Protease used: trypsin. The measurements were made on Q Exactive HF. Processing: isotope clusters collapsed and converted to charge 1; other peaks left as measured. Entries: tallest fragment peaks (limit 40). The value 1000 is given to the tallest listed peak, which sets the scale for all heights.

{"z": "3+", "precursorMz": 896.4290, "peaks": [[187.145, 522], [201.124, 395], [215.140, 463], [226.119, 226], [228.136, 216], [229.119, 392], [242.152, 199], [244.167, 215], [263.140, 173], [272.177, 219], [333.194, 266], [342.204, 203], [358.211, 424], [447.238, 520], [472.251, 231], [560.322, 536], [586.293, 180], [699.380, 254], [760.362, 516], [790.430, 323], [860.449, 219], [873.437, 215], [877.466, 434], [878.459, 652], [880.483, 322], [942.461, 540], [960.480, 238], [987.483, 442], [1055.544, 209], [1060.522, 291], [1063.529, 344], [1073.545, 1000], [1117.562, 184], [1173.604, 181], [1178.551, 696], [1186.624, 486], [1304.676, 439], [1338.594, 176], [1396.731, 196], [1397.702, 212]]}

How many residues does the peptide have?
Length: 23 residues.

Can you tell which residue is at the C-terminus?
Lysine (K)

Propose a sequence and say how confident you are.
LPSSPYDISLLYC[Carbamidomethyl]DGESMVLNWK, probability 99%

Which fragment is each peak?
201.124 is int IS | 228.136 is int LN | 229.119 is int DI | 333.194 is y2 | 447.238 is y3 | 560.322 is y4 | 760.362 is b7 | 790.430 is y6 | 860.449 is y7-NH3 | 873.437 is b8 | 877.466 is y7 | 942.461 is b9-H2O | 960.480 is b9 | 1055.544 is b10-H2O | 1063.529 is y9 | 1073.545 is b10 | 1178.551 is y10 | 1186.624 is b11 | 1338.594 is y11